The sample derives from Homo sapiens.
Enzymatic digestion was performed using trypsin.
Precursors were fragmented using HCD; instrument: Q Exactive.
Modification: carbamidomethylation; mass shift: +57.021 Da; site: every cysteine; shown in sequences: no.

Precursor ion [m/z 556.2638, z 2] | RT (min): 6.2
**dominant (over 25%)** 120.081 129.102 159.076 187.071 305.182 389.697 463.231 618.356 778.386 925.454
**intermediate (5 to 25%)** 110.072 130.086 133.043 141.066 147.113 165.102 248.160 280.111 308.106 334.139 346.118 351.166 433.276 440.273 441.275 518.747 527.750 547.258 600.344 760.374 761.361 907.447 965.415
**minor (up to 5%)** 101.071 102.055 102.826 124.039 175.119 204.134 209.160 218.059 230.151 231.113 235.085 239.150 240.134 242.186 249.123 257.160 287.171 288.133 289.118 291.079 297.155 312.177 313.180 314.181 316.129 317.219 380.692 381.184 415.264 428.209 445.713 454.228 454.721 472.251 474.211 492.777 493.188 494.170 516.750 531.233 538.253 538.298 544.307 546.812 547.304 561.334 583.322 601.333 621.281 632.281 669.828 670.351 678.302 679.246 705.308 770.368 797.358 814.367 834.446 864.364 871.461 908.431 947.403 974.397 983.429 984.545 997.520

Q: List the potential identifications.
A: GEFCGQKGTK (0.99)

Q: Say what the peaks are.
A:
Imm-Q	101.071
Imm-E	102.055
Imm-F	120.081
y1-H2O	129.102
y1-NH3	130.086
Imm-C(cam)	133.043
y1	147.113
a2	159.076
b2	187.071
internal CG	218.059
y2-H2O	230.151
y2	248.160
internal QK	257.160
internal FC-CO	280.111
y3-H2O	287.171
y3	305.182
internal FC	308.106
internal GQK	314.181
b3-H2O	316.129
b3	334.139
internal CGQ	346.118
y7-H2O++	380.692
y7-NH3++	381.184
y7++	389.697
y4-H2O	415.264
y4	433.276
y8-H2O++	454.228
y8-NH3++	454.721
y8++	463.231
internal CGQK	474.211
internal FCGQ	493.188
b4	494.170
y9-H2O++	518.747
y9++	527.750
y5-NH3	544.307
p-H2O++	547.258
y5	561.334
y6-H2O	600.344
y6-NH3	601.333
y6	618.356
b6	679.246
y7-H2O	760.374
y7-NH3	761.361
y7	778.386
b8	864.364
y8-H2O	907.447
y8-NH3	908.431
y8	925.454
b9-H2O	947.403
b9	965.415

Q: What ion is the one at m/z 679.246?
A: The ion at m/z 679.246 is b6, corresponding to the first 6 residues (GEFCGQ), charge 1+.

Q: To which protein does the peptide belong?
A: Choline transporter-like protein 2 (SLC44A2, Q8IWA5), residues 71 to 80.

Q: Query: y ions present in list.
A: y1, y2, y3, y4, y5, y6, y7, y8 and y9.

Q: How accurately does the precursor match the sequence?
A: The calculated m/z equals 556.2637; accordingly, the error equals +0.2 ppm.